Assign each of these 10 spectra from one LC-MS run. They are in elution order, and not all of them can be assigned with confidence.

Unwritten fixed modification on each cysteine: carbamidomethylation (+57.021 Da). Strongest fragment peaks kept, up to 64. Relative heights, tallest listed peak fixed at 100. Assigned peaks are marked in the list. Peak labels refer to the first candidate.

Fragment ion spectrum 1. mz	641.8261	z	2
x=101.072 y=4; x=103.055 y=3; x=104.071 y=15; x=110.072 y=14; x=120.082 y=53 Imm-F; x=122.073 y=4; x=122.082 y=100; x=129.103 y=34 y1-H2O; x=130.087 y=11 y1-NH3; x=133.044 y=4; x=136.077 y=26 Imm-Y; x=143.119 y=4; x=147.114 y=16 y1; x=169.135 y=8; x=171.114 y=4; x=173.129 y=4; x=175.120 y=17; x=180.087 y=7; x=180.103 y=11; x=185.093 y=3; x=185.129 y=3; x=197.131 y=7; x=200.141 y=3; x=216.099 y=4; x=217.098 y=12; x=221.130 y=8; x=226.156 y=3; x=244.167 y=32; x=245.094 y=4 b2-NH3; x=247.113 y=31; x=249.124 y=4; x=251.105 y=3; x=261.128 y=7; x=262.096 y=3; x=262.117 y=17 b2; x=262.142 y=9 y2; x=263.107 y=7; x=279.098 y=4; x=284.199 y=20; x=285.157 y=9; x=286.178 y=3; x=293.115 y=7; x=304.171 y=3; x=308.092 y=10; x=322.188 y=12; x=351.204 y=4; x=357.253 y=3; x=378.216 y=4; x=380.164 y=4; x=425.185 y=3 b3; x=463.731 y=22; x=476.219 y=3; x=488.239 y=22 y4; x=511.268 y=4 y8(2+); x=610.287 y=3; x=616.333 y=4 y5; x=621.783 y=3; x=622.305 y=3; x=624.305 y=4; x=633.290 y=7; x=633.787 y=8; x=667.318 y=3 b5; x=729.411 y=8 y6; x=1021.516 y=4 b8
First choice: FNYEIKPEDK - near certain, 99%
Bond coverage: 7 of 9

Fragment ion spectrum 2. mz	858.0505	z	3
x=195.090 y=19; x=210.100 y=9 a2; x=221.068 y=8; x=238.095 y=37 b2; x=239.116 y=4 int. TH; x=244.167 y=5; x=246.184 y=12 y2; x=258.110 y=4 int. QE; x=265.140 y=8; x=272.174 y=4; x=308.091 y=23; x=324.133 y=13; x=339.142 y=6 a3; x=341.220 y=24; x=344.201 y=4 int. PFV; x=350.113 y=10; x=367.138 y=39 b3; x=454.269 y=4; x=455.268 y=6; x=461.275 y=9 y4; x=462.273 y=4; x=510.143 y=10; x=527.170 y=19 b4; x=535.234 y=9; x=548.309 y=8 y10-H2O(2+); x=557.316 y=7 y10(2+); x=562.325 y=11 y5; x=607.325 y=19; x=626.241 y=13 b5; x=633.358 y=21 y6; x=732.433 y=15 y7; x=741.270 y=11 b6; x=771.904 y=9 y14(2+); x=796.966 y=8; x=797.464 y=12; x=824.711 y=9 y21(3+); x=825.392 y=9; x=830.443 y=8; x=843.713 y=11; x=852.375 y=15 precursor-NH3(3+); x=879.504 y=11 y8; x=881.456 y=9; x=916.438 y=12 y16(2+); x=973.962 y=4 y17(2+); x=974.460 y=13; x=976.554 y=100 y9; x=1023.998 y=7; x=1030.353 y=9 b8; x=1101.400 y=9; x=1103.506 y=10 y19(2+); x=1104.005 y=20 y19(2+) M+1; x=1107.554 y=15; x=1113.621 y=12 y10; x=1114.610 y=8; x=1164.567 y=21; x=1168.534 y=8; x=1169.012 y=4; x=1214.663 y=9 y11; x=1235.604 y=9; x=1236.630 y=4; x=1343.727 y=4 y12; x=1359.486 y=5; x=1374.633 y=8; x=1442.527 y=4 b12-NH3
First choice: (+43.01)-GHECVDCEAQETHPFVATSQVK - very likely, 90%
Bond coverage: 17 of 21

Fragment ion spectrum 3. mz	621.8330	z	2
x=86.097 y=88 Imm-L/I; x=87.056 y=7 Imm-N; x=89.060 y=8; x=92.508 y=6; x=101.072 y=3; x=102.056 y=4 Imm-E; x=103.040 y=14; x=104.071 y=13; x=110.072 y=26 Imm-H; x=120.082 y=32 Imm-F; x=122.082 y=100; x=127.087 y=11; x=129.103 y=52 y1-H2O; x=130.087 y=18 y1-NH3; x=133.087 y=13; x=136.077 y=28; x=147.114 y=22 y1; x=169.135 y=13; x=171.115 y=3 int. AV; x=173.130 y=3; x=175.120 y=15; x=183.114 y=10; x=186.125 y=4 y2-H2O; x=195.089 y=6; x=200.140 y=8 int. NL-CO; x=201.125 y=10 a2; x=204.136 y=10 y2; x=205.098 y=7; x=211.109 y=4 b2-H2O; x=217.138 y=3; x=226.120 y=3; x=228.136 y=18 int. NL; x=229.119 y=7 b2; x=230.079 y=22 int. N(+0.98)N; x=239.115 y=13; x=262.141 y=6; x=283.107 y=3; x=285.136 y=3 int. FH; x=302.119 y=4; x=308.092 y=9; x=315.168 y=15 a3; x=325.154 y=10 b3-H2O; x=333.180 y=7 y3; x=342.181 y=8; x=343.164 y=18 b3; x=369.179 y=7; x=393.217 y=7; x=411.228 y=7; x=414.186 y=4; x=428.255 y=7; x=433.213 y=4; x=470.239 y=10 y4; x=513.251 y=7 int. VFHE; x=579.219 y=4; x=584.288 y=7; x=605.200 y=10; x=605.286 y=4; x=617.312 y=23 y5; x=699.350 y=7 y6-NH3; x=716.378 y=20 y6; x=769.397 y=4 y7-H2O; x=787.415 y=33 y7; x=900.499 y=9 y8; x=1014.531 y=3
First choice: LN(+0.98)NLAVFHEGK - toss-up, 55%; alternatively LNN(+0.98)LAVFHEGK - toss-up, 40%
The peaks do not settle the modification site.

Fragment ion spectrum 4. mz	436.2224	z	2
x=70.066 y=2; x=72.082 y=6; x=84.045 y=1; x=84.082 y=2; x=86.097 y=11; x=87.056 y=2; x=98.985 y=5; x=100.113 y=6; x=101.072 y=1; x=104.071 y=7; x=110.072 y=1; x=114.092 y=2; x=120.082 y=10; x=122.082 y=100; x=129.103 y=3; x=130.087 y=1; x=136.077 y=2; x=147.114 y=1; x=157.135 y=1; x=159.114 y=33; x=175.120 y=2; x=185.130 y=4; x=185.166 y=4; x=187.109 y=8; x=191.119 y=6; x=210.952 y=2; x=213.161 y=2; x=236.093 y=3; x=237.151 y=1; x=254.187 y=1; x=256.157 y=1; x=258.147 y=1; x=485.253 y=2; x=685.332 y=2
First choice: unassigned

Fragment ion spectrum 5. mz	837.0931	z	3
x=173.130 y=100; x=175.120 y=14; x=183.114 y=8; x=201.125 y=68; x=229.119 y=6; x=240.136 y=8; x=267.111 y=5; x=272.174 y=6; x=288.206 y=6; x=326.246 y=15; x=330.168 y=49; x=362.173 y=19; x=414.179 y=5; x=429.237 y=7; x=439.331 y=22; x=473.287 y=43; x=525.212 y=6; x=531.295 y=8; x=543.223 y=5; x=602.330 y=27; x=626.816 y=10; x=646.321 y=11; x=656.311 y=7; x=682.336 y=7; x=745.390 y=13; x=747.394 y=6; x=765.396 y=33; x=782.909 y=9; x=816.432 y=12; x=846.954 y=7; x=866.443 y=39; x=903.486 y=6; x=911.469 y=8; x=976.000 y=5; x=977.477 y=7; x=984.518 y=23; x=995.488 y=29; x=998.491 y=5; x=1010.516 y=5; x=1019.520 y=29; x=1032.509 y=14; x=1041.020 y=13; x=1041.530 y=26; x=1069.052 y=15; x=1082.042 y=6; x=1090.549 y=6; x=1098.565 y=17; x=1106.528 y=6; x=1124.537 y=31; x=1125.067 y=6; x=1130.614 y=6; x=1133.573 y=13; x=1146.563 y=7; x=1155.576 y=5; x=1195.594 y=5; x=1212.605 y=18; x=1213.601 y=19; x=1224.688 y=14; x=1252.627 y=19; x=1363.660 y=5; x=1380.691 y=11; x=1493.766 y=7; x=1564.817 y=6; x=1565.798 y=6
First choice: not identified

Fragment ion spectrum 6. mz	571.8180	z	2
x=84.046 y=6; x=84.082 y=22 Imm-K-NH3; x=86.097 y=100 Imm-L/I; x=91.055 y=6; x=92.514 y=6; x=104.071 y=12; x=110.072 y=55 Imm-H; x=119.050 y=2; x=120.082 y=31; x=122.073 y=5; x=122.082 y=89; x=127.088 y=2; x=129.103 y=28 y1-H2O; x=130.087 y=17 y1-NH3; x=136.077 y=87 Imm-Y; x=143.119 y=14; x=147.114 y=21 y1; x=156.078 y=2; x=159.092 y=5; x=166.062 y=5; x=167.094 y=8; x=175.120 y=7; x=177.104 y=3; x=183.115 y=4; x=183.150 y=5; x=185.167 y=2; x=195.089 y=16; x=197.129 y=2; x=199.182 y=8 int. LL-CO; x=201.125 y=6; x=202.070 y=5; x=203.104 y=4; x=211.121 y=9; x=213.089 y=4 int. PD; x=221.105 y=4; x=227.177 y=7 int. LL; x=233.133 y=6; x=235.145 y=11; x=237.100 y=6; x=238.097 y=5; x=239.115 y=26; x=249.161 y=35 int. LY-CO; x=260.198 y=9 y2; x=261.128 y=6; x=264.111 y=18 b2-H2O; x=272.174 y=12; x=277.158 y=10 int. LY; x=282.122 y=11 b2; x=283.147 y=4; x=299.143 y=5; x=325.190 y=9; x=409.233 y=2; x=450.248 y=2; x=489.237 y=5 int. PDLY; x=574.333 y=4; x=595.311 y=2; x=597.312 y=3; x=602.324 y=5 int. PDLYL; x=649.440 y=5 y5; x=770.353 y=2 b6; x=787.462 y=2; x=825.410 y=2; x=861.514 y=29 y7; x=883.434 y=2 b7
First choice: (+43.01)-THPDLYLLK - very likely, 90%
Bond coverage: 5 of 8; From protein: Hemelipoglycoprotein, putative (IscW_ISCW021709, B7Q406)

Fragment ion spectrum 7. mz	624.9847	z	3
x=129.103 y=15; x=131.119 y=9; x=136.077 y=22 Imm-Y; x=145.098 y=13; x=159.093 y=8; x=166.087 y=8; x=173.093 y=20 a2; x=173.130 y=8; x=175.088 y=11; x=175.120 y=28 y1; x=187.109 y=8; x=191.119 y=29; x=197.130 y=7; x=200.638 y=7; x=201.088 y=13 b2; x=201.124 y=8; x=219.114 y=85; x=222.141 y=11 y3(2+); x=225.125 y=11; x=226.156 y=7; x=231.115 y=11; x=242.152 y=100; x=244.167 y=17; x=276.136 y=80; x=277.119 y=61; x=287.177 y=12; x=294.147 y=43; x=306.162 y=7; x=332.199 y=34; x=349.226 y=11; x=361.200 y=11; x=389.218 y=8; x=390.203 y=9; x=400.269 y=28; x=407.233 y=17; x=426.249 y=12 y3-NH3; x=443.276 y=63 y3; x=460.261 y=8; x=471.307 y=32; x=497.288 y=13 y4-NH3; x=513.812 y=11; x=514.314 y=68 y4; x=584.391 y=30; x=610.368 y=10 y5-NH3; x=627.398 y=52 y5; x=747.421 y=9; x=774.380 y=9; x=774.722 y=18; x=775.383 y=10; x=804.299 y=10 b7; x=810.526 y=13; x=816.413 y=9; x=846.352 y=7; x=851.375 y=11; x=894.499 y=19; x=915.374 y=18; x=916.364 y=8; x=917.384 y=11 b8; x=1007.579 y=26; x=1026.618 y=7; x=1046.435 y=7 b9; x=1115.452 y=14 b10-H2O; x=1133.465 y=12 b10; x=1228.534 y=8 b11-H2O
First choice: AEGYDHMLESLLAPK(+43.01)R - very likely, 90%
Bond coverage: 9 of 15; From protein: Vitellogenin domain-containing protein (IscW_ISCW004526, B7PH02)

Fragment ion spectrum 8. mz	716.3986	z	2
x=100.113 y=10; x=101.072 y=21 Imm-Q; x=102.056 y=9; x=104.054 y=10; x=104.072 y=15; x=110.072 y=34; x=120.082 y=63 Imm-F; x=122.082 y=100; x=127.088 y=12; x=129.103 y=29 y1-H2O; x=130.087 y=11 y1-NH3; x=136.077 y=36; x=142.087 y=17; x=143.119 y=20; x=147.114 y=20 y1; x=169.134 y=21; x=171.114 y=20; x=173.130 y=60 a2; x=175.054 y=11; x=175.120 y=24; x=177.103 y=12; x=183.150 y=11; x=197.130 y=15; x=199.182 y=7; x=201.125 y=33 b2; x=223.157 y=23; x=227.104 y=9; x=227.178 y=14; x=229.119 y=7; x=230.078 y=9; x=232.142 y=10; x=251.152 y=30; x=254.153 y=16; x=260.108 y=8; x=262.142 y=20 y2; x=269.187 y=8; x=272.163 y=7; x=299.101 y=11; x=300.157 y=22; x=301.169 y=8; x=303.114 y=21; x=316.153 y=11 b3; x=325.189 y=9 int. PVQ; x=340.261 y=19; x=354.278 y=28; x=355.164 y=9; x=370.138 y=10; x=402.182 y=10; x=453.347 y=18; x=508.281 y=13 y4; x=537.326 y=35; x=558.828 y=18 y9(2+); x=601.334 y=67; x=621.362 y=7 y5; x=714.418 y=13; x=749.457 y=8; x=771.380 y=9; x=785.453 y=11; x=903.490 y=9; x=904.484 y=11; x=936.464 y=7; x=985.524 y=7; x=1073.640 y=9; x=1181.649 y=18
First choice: SLDPVQK(+43.01)LFVDK - likely, 65%

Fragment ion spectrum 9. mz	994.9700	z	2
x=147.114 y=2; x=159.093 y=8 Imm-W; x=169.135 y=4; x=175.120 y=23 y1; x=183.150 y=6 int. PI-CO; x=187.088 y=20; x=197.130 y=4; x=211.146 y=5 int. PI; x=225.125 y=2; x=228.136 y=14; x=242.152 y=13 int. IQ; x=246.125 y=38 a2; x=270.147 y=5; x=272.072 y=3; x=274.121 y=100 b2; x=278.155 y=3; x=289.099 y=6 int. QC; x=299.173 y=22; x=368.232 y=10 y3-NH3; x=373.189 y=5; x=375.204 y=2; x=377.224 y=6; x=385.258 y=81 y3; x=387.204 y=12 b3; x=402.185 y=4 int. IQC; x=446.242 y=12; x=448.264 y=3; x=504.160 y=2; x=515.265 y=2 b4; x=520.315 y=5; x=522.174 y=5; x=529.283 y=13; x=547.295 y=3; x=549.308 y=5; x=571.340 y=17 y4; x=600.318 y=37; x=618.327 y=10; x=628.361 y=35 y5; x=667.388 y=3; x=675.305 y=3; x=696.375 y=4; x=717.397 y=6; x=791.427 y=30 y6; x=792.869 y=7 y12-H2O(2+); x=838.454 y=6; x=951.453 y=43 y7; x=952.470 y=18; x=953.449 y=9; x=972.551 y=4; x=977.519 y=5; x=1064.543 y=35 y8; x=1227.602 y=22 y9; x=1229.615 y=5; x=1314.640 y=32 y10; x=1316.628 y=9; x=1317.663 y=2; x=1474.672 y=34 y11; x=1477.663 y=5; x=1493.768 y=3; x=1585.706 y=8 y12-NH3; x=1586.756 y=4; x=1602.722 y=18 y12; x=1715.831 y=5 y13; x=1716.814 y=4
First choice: SWIQCSYLCYGWPIR - likely, 75%

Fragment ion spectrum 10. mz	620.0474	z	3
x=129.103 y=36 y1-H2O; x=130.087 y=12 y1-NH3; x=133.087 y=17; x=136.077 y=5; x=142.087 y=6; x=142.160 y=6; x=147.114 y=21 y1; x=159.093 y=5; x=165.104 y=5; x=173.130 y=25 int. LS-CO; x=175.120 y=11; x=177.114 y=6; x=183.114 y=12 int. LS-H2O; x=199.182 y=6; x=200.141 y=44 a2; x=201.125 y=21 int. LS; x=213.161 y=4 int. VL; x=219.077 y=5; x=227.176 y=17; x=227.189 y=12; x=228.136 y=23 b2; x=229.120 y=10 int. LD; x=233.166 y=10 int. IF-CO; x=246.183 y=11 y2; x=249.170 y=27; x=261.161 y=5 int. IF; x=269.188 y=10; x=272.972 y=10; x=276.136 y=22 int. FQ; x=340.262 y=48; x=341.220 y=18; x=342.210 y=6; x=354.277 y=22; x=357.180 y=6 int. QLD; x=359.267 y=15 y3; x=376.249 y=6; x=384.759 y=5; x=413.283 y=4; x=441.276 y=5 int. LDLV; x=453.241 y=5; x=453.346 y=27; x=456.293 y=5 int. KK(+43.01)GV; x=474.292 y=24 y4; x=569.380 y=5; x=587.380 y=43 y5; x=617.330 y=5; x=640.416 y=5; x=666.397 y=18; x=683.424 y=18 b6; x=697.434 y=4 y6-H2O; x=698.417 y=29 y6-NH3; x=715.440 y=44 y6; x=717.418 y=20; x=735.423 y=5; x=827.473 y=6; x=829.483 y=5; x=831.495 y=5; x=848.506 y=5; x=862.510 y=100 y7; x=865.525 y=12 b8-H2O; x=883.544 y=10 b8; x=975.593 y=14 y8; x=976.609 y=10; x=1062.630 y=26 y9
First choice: NLKK(+43.01)GVLSIFQLDLVK - toss-up, 40%; alternatively NLK(+43.01)KGVLSIFQLDLVK - toss-up, 40%
The peaks do not settle the modification site.

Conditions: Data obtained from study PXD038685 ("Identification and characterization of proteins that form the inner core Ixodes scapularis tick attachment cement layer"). The study covers Ixodes scapularis and Oryctolagus cuniculus. Experimental condition: extract: urea protein extract, trypsin digest. Digestion was done with trypsin. Spectra were acquired on Q Exactive HF.